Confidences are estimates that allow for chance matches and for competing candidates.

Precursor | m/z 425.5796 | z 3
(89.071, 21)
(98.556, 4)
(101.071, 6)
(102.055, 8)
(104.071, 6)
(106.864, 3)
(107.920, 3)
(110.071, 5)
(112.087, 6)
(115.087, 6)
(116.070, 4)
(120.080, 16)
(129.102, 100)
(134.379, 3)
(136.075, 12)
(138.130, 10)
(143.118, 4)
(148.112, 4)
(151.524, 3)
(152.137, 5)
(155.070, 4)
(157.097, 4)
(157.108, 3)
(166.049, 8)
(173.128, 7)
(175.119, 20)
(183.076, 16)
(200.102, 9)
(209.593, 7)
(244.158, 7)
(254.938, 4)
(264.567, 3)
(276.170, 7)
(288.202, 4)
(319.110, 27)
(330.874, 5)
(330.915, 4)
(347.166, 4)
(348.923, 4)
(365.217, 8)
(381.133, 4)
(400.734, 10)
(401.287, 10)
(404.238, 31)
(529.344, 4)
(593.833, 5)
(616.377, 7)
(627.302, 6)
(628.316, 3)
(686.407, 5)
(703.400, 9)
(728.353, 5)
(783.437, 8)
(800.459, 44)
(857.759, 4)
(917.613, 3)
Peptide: AQFKPSSQILR
Chance of being right: 99%
Other possibilities: nothing close
Modified residues: none
Molecular formula: C57H95N17O16
Calculated monoisotopic mass: 1273.7143 Da
Intensity explained: 33%
Protein match: Calcium-independent phospholipase A2-gamma (PNPLA8, Q9NP80)
Neutral mass: 1273.717 Da
Fragment assignments:
m/z 101.071: immonium Q
m/z 112.087: immonium R-NH3
m/z 120.080: immonium F
m/z 157.108: y1-H2O
m/z 175.119: y1
m/z 183.076: b2-NH3
m/z 200.102: b2
m/z 288.202: y2
m/z 347.166: b3
m/z 400.734: y7^2+
m/z 401.287: y3
m/z 529.344: y4
m/z 593.833: y10-NH3^2+
m/z 616.377: y5
m/z 703.400: y6
m/z 783.437: y7-NH3
m/z 800.459: y7

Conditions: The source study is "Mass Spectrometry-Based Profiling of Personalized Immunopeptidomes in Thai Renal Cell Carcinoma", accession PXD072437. The sample comes from Homo sapiens. The sample: material: kidney tumour tissue; clinical group: renal cell carcinoma; extract: HLA class I immunopeptides (W6/32 immunoprecipitation); fraction: 1. Proteolytic digestion was not part of the sample preparation. Mass spectrometer used: Q Exactive HF.